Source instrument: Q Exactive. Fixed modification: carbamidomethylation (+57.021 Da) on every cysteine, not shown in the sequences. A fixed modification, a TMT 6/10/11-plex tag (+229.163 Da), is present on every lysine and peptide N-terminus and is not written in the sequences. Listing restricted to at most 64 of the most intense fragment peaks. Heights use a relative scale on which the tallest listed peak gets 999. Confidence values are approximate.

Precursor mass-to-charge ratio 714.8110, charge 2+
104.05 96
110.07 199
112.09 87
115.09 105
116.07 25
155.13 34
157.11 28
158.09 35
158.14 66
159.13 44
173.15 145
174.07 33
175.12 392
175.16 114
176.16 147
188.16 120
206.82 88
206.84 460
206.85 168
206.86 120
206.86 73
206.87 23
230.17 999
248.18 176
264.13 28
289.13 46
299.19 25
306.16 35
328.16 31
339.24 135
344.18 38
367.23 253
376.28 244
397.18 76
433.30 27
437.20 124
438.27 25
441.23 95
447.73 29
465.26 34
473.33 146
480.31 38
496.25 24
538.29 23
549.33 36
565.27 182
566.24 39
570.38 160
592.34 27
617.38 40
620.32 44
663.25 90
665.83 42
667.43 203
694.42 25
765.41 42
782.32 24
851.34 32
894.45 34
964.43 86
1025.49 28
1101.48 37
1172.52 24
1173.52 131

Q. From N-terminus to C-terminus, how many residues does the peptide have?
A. 9 residues long.

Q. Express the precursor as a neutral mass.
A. The value is 1427.607 Da, the product of (m/z − 1.00728) and 2.

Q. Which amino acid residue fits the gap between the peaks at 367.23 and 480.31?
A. Gap: 113.08 | Match: leucine or isoleucine (L/I) | Residue mass: 113.08

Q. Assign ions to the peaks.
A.
m/z 230.17: intact tag
m/z 175.12: y1
m/z 367.23: b1
m/z 110.07: immonium H
m/z 339.24: a1
m/z 437.20: y3
m/z 104.05: immonium M
m/z 112.09: immonium R-NH3
m/z 964.43: y8-H3PO4
m/z 289.13: y2-NH3
m/z 765.41: b5-H3PO4
m/z 665.83: precursor-H3PO4(2+)
m/z 566.24: y4
m/z 480.31: b2
m/z 549.33: b3-H3PO4
m/z 306.16: y2
m/z 158.09: y1-NH3
m/z 894.45: b6-H3PO4
m/z 851.34: y7-H3PO4
m/z 447.73: b6-H3PO4(2+)
m/z 1025.49: b7-H3PO4
m/z 157.11: y1-H2O
m/z 782.32: y6

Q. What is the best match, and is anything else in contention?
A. HLS[Phospho]SEEMMR 0.95

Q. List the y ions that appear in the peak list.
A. y1, y2, y3, y4 and y6.

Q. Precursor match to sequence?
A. The calculated m/z comes out at 714.8143, for an error of -4.7 ppm.